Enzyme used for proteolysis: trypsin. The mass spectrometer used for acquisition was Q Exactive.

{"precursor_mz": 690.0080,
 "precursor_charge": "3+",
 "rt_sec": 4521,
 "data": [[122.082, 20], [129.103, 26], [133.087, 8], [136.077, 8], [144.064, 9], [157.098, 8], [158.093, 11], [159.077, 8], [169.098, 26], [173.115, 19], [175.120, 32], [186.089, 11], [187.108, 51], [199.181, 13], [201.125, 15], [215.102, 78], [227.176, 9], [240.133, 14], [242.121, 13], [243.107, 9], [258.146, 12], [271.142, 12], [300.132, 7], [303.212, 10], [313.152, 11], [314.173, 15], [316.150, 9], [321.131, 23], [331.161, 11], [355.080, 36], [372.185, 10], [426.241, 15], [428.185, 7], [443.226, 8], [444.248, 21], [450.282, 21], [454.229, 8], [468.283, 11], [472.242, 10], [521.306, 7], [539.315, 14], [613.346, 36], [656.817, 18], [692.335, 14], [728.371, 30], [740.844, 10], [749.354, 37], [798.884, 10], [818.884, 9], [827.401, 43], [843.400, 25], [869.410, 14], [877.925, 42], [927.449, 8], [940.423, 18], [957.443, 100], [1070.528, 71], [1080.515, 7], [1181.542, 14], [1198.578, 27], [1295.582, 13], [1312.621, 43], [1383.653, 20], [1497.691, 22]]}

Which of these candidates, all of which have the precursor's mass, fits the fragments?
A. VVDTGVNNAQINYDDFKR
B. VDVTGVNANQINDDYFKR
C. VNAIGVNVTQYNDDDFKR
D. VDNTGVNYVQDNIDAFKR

B

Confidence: secure
Fragment ions: 175.120 -> y1 | 303.212 -> y2 | 450.282 -> y3 | 613.346 -> y4 | 728.371 -> y5 | 843.400 -> y6 | 957.443 -> y7 | 1070.528 -> y8 | 1198.578 -> y9 | 1312.621 -> y10 | 656.817 -> y10 2+ | 1383.653 -> y11 | 692.335 -> y11 2+ | 1497.691 -> y12 | 749.354 -> y12 2+ | 798.884 -> y13 2+ | 827.401 -> y14 2+ | 877.925 -> y15 2+ | 927.449 -> y16 2+ | 215.102 -> b2 | 314.173 -> b3 | 472.242 -> b5 | 158.093 -> y1-NH3 | 940.423 -> y7-NH3 | 1181.542 -> y9-NH3 | 1295.582 -> y10-NH3 | 740.844 -> y12-NH3 2+ | 818.884 -> y14-NH3 2+ | 869.410 -> y15-NH3 2+ | 454.229 -> b5-H2O | 187.108 -> a2 | 444.248 -> a5 | 129.103 -> internal GV-CO | 157.098 -> internal GV | 159.077 -> internal TG | 186.089 -> internal NA | 201.125 -> internal VT | 240.133 -> internal VTG-H2O | 243.107 -> internal NQ | 258.146 -> internal VTG | 271.142 -> internal GVN | 300.132 -> internal NAN | 316.150 -> internal DVT | 372.185 -> internal TGVN | 428.185 -> internal NANQ | 136.077 -> Imm-Y